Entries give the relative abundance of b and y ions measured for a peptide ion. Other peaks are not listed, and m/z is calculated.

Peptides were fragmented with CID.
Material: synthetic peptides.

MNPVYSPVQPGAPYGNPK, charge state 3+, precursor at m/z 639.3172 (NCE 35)
208.119 : 1 (y4++),
244.166 : 8 (y2+),
246.091 : 20 (b2+),
289.650 : 1 (y5++),
338.177 : 6 (y6++),
343.143 : 3 (b3+),
358.208 : 3 (y3+),
402.206 : 1 (y8++),
415.230 : 8 (y4+),
442.212 : 2 (b4+),
450.732 : 40 (y9++),
514.762 : 7 (y10++),
564.296 : 7 (y11++),
605.275 : 12 (b5+),
612.822 : 39 (y12++),
675.346 : 27 (y6+),
692.307 : 4 (b6+),
746.383 : 7 (y7+),
787.404 : 4 (y15++),
789.360 : 3 (b7+),
803.405 : 13 (y8+),
835.930 : 100 (y16++),
888.428 : 5 (b8+),
900.457 : 36 (y9+),
1016.487 : 7 (b9+),
1028.516 : 1 (y10+),
1113.540 : 1 (b10+),
1127.584 : 1 (y11+),
1170.561 : 1 (b11+),
1241.598 : 1 (b12+)

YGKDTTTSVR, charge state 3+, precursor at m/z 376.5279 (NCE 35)
137.597 : 1 (y2++),
175.097 : 5 (b3++),
175.119 : 5 (y1+),
181.113 : 5 (y3++),
221.092 : 4 (b2+),
231.637 : 32 (y4++),
274.187 : 19 (y2+),
282.161 : 5 (y5++),
283.134 : 3 (b5++),
332.685 : 2 (y6++),
333.658 : 43 (b6++),
349.187 : 2 (b3+),
361.219 : 97 (y3+),
384.182 : 8 (b7++),
390.198 : 1 (y7++),
427.698 : 2 (b8++),
454.246 : 9 (y8++),
462.267 : 100 (y4+),
464.214 : 13 (b4+),
477.232 : 1 (b9++),
482.757 : 31 (y9++),
563.315 : 3 (y5+),
565.262 : 8 (b5+),
664.362 : 1 (y6+),
666.309 : 15 (b6+),
767.357 : 2 (b7+),
779.389 : 1 (y7+)

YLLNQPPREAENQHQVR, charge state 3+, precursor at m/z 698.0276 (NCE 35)
270.156 : 2 (y4++),
274.187 : 1 (y2+),
277.155 : 12 (b2+),
334.185 : 3 (y5++),
390.239 : 3 (b3+),
391.207 : 4 (y6++),
402.246 : 4 (y3+),
491.247 : 3 (y8++),
491.777 : 2 (b8++),
504.282 : 9 (b4+),
539.305 : 13 (y4+),
555.768 : 2 (y9++),
556.298 : 3 (b9++),
591.817 : 5 (b10++),
632.340 : 17 (b5+),
633.819 : 14 (y10++),
656.338 : 6 (b11++),
667.363 : 13 (y5+),
682.345 : 13 (y11++),
713.360 : 1 (b12++),
729.393 : 4 (b6+),
730.871 : 100 (y12++),
777.389 : 6 (b13++),
781.406 : 5 (y6+),
826.446 : 2 (b7+),
845.918 : 5 (b14++),
851.922 : 48 (y14++),
908.464 : 96 (y15++),
909.948 : 21 (b15++),
910.449 : 8 (y7+),
959.482 : 7 (b16++),
981.486 : 4 (y8+),
1111.589 : 2 (b9+),
1182.627 : 2 (b10+),
1266.630 : 3 (y10+),
1311.669 : 2 (b11+),
1363.682 : 1 (y11+)

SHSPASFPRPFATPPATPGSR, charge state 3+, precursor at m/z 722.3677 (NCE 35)
205.095 : 1 (b4++),
225.098 : 4 (b2+),
259.140 : 1 (y5++),
262.151 : 1 (y2+),
284.130 : 1 (b6++),
312.130 : 4 (b3+),
319.172 : 1 (y3+),
343.185 : 1 (y7++),
391.711 : 2 (y8++),
406.190 : 1 (b8++),
409.183 : 1 (b4+),
416.225 : 1 (y4+),
442.235 : 1 (y9++),
480.220 : 1 (b5+),
484.241 : 1 (b9++),
517.273 : 1 (y5+),
532.767 : 1 (b10++),
551.288 : 1 (y11++),
567.252 : 1 (b6+),
588.310 : 1 (y6+),
599.814 : 1 (y12++),
606.301 : 1 (b11++),
641.820 : 1 (b12++),
677.865 : 1 (y13++),
685.363 : 1 (y7+),
692.344 : 1 (b13++),
714.321 : 2 (b7+),
726.391 : 1 (y14++),
740.870 : 1 (b14++),
782.416 : 2 (y8+),
789.397 : 1 (b15++),
799.926 : 2 (y15++),
843.442 : 2 (y16++),
875.439 : 1 (b17++),
878.960 : 2 (y17++),
883.463 : 1 (y9+),
927.487 : 100 (y18++),
952.476 : 1 (b19++),
954.500 : 1 (y10+),
967.474 : 1 (b9+),
971.003 : 48 (y19++),
1039.532 : 1 (y20++),
1064.527 : 1 (b10+),
1101.569 : 1 (y11+),
1198.621 : 1 (y12+),
1211.596 : 1 (b11+),
1282.633 : 1 (b12+),
1383.680 : 1 (b13+),
1451.775 : 1 (y14+),
1648.823 : 1 (b16+)

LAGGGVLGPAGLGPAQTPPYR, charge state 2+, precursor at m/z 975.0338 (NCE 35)
299.171 : 1 (b4+),
338.182 : 1 (y2+),
356.193 : 2 (b5+),
435.235 : 3 (y3+),
455.261 : 14 (b6+),
532.288 : 74 (y4+),
550.298 : 11 (y10++),
568.345 : 18 (b7+),
614.328 : 1 (y12++),
625.367 : 9 (b8+),
633.336 : 21 (y5+),
662.854 : 3 (y13++),
691.365 : 7 (y14++),
722.420 : 1 (b9+),
747.907 : 22 (y15++),
761.394 : 9 (y6+),
793.457 : 15 (b10+),
797.441 : 4 (y16++),
825.952 : 2 (y17++),
832.431 : 7 (y7+),
850.478 : 9 (b11+),
854.462 : 4 (y18++),
882.973 : 16 (y19++),
918.492 : 4 (y20++),
929.484 : 35 (y8+),
963.562 : 30 (b12+),
986.505 : 85 (y9+),
1020.584 : 14 (b13+),
1099.589 : 12 (y10+),
1117.636 : 1 (b14+),
1156.611 : 37 (y11+),
1188.674 : 4 (b15+),
1227.648 : 3 (y12+),
1316.732 : 15 (b16+),
1324.701 : 73 (y13+),
1381.722 : 100 (y14+),
1417.780 : 51 (b17+),
1494.806 : 38 (y15+),
1514.833 : 1 (b18+),
1593.875 : 1 (y16+),
1650.896 : 1 (y17+),
1707.918 : 1 (y18+),
1764.939 : 1 (y19+),
1774.949 : 4 (b20+)